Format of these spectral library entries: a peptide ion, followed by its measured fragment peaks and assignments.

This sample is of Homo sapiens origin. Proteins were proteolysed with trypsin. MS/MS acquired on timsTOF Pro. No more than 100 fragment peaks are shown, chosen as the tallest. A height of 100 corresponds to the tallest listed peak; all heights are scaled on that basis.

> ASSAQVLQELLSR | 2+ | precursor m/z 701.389
	1238.659 | 7%
	1174.612 | 7%
	1130.600 | 16%
	1125.565 | 25%
	1090.591 | 13%
	1088.557 | 8%
	1085.632 | 25% (y9)
	1017.513 | 46%
	1000.490 | 9%
	990.484 | 11%
	977.503 | 68%
	958.575 | 38%
	957.573 | 25% (y8)
	954.472 | 10%
	935.454 | 6%
	919.454 | 19%
	918.469 | 13%
	918.448 | 15%
	917.459 | 10%
	907.471 | 25%
	906.465 | 13%
	904.442 | 8%
	903.462 | 8%
	895.478 | 7%
	888.459 | 10%
	886.476 | 39%
	878.466 | 9%
	864.427 | 7%
	862.459 | 6%
	858.504 | 100% (y7)
	832.930 | 6%
	814.408 | 8%
	809.959 | 6%
	793.381 | 34%
	777.366 | 12%
	775.380 | 10%
	768.392 | 9% (b8-17)
	768.375 | 7%
	757.432 | 48%
	745.422 | 56% (y6)
	728.391 | 11% (y6-17)
	724.400 | 7%
	715.395 | 9%
	703.350 | 10%
	703.326 | 5%
	693.365 | 15%
	693.348 | 6%
	692.810 | 7%
	692.340 | 6%
	691.925 | 6%
	691.888 | 5%
	691.853 | 7%
	658.903 | 5%
	657.355 | 6% (b7)
	647.317 | 11%
	643.385 | 17%
	639.345 | 10% (b7-18)
	631.353 | 5%
	630.681 | 10%
	630.670 | 8%
	630.340 | 13%
	624.232 | 6%
	617.362 | 32% (y5)
	591.644 | 6%
	588.315 | 10%
	579.766 | 6%
	553.299 | 6%
	545.276 | 8%
	544.280 | 13%
	543.320 | 7% (y9^2)
	538.263 | 10%
	535.322 | 5%
	534.330 | 6%
	533.271 | 10%
	526.258 | 5% (b6-18)
	520.292 | 5%
	520.253 | 9%
	514.245 | 9%
	509.229 | 9%
	500.266 | 7%
	497.253 | 35%
	491.243 | 7%
	488.322 | 27% (y4)
	473.240 | 9%
	465.286 | 5%
	453.742 | 6%
	448.187 | 10%
	445.204 | 6% (b5)
	427.195 | 9% (b5-18)
	426.209 | 14%
	416.263 | 11%
	386.199 | 6%
	382.213 | 6%
	375.238 | 14% (y3)
	317.144 | 12% (b4)
	300.153 | 10%
	299.135 | 12% (b4-18)
	279.148 | 7%
	228.100 | 11% (b3-18)
	223.156 | 6%
Confidence: 0.99

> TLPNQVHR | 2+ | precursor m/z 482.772
	868.464 | 5%
	861.409 | 3%
	853.382 | 8%
	841.370 | 3%
	836.368 | 3%
	835.361 | 2%
	823.385 | 2%
	755.411 | 6%
	750.402 | 100% (y6)
	737.382 | 7%
	734.368 | 3%
	733.376 | 16% (y6-17)
	732.397 | 2%
	721.372 | 2%
	717.416 | 7%
	716.356 | 4%
	715.348 | 3%
	712.337 | 43%
	702.367 | 4%
	701.353 | 2%
	695.337 | 3%
	695.313 | 4%
	694.386 | 2%
	693.353 | 3%
	693.282 | 3%
	689.364 | 2%
	680.363 | 2%
	679.294 | 2%
	679.266 | 5%
	675.277 | 2%
	666.337 | 3%
	664.317 | 9%
	653.350 | 56%
	653.315 | 3%
	637.322 | 3%
	636.328 | 25%
	627.357 | 4%
	620.344 | 2%
	619.299 | 2%
	618.322 | 3%
	597.312 | 19%
	591.290 | 9%
	581.279 | 2%
	580.285 | 4%
	577.295 | 2%
	573.274 | 3%
	551.287 | 3%
	539.305 | 18% (y4)
	538.232 | 3%
	535.285 | 9%
	532.257 | 2%
	530.256 | 3%
	523.290 | 10%
	521.284 | 3%
	520.271 | 8%
	518.260 | 4%
	507.223 | 9%
	503.253 | 2%
	502.259 | 5%
	497.255 | 3%
	496.249 | 2%
	478.269 | 2%
	475.231 | 3%
	470.225 | 2%
	460.729 | 2%
	460.253 | 12%
	451.265 | 3%
	443.232 | 3%
	442.249 | 3%
	440.210 | 2%
	439.228 | 8% (internal-PNQV)
	426.225 | 2%
	424.225 | 7%
	422.233 | 3%
	422.215 | 2%
	420.194 | 2%
	419.227 | 6%
	419.196 | 5%
	418.189 | 4%
	417.247 | 3%
	416.231 | 3%
	411.248 | 9% (y3)
	408.193 | 6%
	403.214 | 2%
	401.182 | 2%
	394.168 | 3%
	394.140 | 3%
	390.236 | 2%
	376.126 | 2%
	375.707 | 20% (y6^2)
	367.686 | 3%
	367.191 | 2% (y6-17^2)
	348.162 | 2%
	340.160 | 5% (internal-PNQ)
	331.210 | 6%
	330.176 | 3%
	327.137 | 2%
	314.187 | 3%
	312.179 | 10% (y2)
	309.121 | 3%
Confidence: 0.95